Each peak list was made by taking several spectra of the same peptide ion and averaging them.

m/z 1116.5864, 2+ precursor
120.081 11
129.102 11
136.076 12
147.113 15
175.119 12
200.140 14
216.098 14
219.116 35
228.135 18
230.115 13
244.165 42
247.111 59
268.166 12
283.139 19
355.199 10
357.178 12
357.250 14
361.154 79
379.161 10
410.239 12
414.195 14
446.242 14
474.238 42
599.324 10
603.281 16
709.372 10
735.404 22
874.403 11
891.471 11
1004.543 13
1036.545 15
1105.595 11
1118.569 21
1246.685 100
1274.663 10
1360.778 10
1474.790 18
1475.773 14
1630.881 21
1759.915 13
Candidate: MVN(deam)LEGVEIPLGMISQYLPK (90%)
Formula: C101H166N22O30S2
Intensity explained: 42%
Cleavages seen: 6 of 19
Fragment ions: 129.102 [y1-H2O] | 136.076 [immonium Y] | 147.113 [y1] | 244.165 [y2] | 268.166 [internal PLG] | 357.250 [y3] | 361.154 [internal SQY-H2O] | 379.161 [internal SQY] | 599.324 [internal PLGMIS] | 735.404 [y6] | 1036.545 [y9] | 1246.685 [y11]

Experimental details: The sample originates from Escherichia coli. Fragmented by HCD.